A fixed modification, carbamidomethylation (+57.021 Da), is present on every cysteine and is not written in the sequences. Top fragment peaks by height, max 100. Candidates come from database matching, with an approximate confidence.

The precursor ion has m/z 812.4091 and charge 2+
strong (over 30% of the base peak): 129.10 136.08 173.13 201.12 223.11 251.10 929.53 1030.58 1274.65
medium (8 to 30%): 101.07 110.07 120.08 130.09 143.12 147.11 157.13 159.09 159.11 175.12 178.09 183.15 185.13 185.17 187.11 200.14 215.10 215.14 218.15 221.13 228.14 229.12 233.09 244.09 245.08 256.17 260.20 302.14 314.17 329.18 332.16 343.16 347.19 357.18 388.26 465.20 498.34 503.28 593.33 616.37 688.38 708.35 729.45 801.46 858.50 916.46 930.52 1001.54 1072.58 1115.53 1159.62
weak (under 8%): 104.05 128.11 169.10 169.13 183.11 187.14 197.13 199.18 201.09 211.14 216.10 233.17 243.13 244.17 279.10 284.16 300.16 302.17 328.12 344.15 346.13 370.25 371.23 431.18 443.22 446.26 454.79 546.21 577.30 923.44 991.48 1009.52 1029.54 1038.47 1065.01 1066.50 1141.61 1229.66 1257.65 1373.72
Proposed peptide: YSVDETAEILDQIK [99%]
Elemental formula: C71H114N16O27
Calculated mass: 1622.8039 Da
Intensity explained: 45%
Backbone bonds with an ion: 12 of 13
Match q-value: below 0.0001
Precursor neutral mass: 1622.804 Da
Residues whose order the peaks leave open: Y1-S2
Marked peaks: y1 = 147.11, y2 = 260.20, y3 = 388.26, y4 = 503.28, y5 = 616.37, y6 = 729.45, y7 = 858.50, y8 = 929.53, y9 = 1030.58, y10 = 1159.62, y11 = 1274.65, y12 = 1373.72, b2 = 251.10, b4 = 465.20, y1-18 = 129.10, y1-17 = 130.09, y3-18 = 370.25, y3-17 = 371.23, y10-18 = 1141.61, b2-18 = 233.09, b3-18 = 332.16, a2 = 223.11, int. SVD = 302.14, int. AEI = 314.17, int. DET-18 = 328.12, int. VDE = 344.15, int. DET = 346.13, int. LDQ = 357.18, int. SVDE = 431.18, Imm-Q = 101.07, Imm-Y = 136.08

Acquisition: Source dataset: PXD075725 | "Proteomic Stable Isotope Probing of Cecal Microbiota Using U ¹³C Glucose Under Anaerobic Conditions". The sample: organism: mouse cecal microbiota; treatment: 100% U-13C glucose labelling; medium: deoxygenated M9 medium with 0.3 g/L sodium thioglycolate; setting: anaerobic incubation. The digest was prepared with trypsin. Note that the data were acquired on Orbitrap Fusion Lumos with HCD fragmentation.